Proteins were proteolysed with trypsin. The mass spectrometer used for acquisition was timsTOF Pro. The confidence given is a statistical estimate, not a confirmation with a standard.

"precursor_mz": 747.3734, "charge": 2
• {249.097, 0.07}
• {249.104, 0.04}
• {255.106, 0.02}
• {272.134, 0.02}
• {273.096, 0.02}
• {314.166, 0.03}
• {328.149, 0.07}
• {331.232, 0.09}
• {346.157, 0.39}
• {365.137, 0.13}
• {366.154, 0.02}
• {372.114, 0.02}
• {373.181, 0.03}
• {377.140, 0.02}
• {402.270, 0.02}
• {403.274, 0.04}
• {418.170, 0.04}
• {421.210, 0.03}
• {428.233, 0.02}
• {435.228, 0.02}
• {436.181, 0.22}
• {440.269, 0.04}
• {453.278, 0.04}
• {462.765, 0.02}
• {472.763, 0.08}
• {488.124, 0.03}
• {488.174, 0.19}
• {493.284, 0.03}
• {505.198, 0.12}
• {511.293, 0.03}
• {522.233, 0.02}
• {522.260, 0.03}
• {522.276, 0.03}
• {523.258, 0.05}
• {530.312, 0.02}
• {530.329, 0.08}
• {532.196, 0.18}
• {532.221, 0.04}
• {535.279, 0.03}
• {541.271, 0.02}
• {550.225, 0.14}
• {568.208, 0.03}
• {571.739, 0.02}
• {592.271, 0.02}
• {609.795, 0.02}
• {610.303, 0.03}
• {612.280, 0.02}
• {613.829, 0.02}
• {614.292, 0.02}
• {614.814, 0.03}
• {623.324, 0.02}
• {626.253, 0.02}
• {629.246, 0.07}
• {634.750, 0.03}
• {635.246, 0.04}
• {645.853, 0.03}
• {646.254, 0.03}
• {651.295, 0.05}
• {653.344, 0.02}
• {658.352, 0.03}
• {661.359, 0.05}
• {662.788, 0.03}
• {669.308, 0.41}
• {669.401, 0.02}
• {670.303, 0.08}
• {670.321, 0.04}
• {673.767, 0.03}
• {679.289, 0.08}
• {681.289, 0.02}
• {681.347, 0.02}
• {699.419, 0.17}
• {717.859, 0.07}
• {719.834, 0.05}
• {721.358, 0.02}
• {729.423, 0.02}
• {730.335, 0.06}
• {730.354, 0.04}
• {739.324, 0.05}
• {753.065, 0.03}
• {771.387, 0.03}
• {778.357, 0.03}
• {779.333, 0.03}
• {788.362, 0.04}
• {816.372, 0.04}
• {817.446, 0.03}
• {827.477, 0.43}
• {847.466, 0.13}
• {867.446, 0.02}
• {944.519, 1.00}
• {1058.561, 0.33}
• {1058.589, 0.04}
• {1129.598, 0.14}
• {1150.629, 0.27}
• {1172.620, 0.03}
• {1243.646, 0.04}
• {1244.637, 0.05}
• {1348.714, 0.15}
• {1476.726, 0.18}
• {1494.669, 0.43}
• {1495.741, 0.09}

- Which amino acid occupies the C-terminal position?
  Lysine, written K.

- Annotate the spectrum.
  331.232,y3 +ALK
402.270,y4 +A
530.329,y5 +Q
847.466,y8 +VSM
944.519,y9 +P
472.763,y9++
1058.561,y10 +N
1129.598,y11 +A
1243.646,y12 +N
436.181,b4
550.225,b5 +N
418.170,b4-H2O
614.292,internal-PVSMQA

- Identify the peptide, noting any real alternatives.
  SYNANPVSMQAALK
Conf.: 0.99

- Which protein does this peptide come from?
  UDP-N-acetylmuramoyl-tripeptide--D-alanyl-D-alanine ligase (murF, A0A0H3C9K8), residues 336 to 349.

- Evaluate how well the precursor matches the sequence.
  We calculate m/z 747.3745, so the error is -1.4 ppm.

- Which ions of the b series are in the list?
  b4 and b5.

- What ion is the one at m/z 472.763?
  The peak at m/z 472.763 is the ion y9++, which here means the last 9 residues (PVSMQAALK), charge 2+.